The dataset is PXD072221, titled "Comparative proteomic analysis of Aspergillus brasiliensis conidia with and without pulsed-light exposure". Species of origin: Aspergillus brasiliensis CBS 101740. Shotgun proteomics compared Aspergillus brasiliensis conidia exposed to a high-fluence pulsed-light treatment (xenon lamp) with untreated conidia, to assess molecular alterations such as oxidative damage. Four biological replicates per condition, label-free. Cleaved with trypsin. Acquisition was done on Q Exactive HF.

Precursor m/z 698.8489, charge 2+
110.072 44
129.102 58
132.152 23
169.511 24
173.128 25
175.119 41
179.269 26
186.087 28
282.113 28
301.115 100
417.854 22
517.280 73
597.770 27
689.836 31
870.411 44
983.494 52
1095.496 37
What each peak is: 517.280: y4; 870.411: y7; 983.494: y8; 186.087: b2; 301.115: b3; 129.102: y1-18; 689.836: precursor-18^2; 110.072: immonium H
Best match: ANDIIDTHPSWK
Conf.: 0.90
Mods: none; Molecular formula: C62H93N17O20; Theoretical neutral mass: 1395.6783 Da; Precursor mass error: +3.6 ppm; Intensity explained: 63%; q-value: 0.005; Organism: Aspergillus brasiliensis; Neutral mass: 1395.683 Da; Order taken from the database: A1-N2, D6-H8, P9-K12